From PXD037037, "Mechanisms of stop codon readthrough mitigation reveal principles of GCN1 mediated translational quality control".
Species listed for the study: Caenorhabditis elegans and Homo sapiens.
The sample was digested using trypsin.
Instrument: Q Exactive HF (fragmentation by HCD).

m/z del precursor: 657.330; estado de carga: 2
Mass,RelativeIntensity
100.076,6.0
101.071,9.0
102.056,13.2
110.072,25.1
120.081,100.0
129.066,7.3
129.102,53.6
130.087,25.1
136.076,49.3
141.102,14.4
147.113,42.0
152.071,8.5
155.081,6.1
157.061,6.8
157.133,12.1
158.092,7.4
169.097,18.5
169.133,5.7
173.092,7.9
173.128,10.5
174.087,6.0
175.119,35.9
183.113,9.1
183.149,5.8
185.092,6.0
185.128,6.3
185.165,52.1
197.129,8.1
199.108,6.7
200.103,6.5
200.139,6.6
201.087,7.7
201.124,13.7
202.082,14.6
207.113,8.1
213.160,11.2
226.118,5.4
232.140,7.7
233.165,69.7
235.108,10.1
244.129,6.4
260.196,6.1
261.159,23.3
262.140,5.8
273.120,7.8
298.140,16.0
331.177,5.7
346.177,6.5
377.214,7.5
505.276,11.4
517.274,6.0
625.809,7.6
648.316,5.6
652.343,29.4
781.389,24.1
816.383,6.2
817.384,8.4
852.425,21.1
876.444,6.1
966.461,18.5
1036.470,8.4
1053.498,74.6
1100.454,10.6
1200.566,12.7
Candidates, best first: {"IFSNAEFQTTR": 0.99}
Mods: none; Theoretical neutral mass: 1312.6412 Da; Intensity explained: 50%; Bond coverage: 9 of 10; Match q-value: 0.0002; Source protein: Calpain catalytic domain-containing protein (clp-7, Q9N4B1); Observed mass: 1312.645 Da; Order taken from the database: none
Explained peaks:
- 101.07: imm(Q)
- 102.06: imm(E)
- 120.08: imm(F)
- 158.09: y1-NH3
- 173.09: internal AE-CO
- 174.09: internal SN-CO
- 175.12: y1
- 201.09: internal AE
- 202.08: internal SN
- 207.11: internal FS-CO
- 233.17: a2
- 235.11: internal FS
- 261.16: b2
- 273.12: internal SNA
- 377.21: y3
- 505.28: y4
- 648.32: precursor-H2O 2+
- 652.34: y5
- 781.39: y6
- 852.43: y7
- 966.46: y8
- 1036.47: y9-NH3
- 1053.50: y9
- 1200.57: y10